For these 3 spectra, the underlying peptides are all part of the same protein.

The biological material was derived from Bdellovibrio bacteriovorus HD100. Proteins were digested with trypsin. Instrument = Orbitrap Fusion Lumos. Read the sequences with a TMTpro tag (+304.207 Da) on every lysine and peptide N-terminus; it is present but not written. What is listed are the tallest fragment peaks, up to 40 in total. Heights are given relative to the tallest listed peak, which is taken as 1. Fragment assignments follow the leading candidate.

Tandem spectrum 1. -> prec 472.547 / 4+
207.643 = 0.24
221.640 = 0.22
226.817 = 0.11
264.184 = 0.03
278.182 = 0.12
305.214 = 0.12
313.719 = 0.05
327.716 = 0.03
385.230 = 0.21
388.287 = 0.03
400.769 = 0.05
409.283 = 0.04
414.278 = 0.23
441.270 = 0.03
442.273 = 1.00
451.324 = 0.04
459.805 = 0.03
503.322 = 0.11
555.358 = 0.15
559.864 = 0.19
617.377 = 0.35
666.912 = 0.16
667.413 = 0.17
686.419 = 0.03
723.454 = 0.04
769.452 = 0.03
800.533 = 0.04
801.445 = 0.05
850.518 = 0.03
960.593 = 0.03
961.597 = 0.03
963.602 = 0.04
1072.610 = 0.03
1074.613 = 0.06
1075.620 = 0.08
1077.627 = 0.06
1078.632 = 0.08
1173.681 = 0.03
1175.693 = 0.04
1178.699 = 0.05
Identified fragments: 221.640 -> b1 2+, 278.182 -> b2 2+, 305.214 -> cleaved tag, 327.716 -> b3 2+, 385.230 -> b4 2+, 400.769 -> y4-NH3 2+, 409.283 -> y4 2+, 414.278 -> a1, 441.270 -> internal LVDL, 442.273 -> b1, 451.324 -> y1, 459.805 -> y5 2+, 503.322 -> y6 2+, 555.358 -> b2, 559.864 -> y7 2+, 617.377 -> y8 2+, 666.912 -> y9 2+, 667.413 -> y9 2+ isotope, 723.454 -> y10 2+, 769.452 -> b4, 800.533 -> y4-NH3
Match: HLVDLSTPLRK [99%]

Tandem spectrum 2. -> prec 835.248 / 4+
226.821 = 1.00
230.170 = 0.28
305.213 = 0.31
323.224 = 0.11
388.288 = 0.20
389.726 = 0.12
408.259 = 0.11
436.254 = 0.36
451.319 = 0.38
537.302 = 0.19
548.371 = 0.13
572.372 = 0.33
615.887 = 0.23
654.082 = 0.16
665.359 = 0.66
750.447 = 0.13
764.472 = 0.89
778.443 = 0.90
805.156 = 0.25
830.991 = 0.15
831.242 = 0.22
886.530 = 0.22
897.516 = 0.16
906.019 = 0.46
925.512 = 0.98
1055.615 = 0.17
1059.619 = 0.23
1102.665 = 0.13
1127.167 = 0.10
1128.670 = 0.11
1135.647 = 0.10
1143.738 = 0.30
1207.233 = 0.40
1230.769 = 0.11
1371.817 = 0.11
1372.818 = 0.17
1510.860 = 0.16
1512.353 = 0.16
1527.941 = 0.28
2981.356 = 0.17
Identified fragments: 305.213 -> cleaved tag, 408.259 -> a1, 436.254 -> b1, 451.319 -> y1, 537.302 -> b2, 572.372 -> y4 2+, 615.887 -> y5 2+, 654.082 -> y9 3+, 665.359 -> b3, 750.447 -> a4, 764.472 -> y8 2+, 778.443 -> b4, 805.156 -> y13 3+, 830.991 -> parent-NH3 4+, 831.242 -> parent-NH3 4+ isotope, 886.530 -> internal PLNEK, 897.516 -> b10-NH3 2+, 906.019 -> b10 2+, 925.512 -> b5, 1135.647 -> b7, 1143.738 -> y4, 1207.233 -> y13 2+, 1230.769 -> y5, 1527.941 -> y8
Match: MTQLFPLNEKPSLSPYKK [99%]

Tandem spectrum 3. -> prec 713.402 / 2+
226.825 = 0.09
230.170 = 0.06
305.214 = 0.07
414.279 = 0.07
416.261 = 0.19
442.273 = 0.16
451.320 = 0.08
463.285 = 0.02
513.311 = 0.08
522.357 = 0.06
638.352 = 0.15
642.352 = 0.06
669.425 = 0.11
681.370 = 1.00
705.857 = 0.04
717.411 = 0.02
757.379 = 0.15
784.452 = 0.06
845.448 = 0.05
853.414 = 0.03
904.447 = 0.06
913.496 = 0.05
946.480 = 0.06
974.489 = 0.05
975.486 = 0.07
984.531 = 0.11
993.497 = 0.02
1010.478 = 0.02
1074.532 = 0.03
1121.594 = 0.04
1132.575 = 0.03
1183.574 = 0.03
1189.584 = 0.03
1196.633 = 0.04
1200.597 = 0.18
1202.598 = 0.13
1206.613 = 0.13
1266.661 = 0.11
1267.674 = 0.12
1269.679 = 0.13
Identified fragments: 305.214 -> cleaved tag, 414.279 -> a1, 442.273 -> b1, 451.320 -> y1, 513.311 -> b2, 522.357 -> y2, 642.352 -> b3, 669.425 -> y3, 757.379 -> b4, 784.452 -> y4, 904.447 -> b5, 913.496 -> y5, 975.486 -> b6, 984.531 -> y6
Match: HAEDFAK [99%]
Apparently also in the isolation window: M(ox)ESINDQIR/2 at m/z 713.37, with 416.261 -> y3, 845.448 -> y7, 974.489 -> y8, 1010.478 -> b6

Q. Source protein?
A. Uncharacterized protein (Bd2386, Q6MKK2).

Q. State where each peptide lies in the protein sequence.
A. MTQLFPLNEKPSLSPYKK (1-18), HLVDLSTPLRK (211-221), HAEDFAK (268-274).

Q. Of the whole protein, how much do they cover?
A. Covered residues: 36/430 (8%).